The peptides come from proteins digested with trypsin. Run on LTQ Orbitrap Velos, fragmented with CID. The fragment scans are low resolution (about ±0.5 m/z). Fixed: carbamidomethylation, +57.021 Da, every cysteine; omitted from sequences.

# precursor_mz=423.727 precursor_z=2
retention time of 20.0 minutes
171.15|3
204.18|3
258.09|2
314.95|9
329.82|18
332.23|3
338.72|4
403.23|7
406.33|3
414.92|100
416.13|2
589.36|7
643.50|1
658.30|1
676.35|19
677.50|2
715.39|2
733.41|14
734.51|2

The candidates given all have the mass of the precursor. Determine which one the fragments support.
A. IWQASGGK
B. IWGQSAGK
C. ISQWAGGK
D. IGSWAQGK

Result: D, IGSWAQGK. A count of matched b and y ions gives 3 for A, 3 for B, 4 for C and 10 for D.

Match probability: 0.99
Assignments: 171.15 -> b2; 204.18 -> y2; 329.82 -> y6-H2O^2; 332.23 -> y3; 338.72 -> y6^2; 403.23 -> y4; 414.92 -> precursor-H2O^2; 589.36 -> y5; 676.35 -> y6; 677.50 -> y6 isotope; 715.39 -> y7-H2O; 733.41 -> y7; 734.51 -> y7 isotope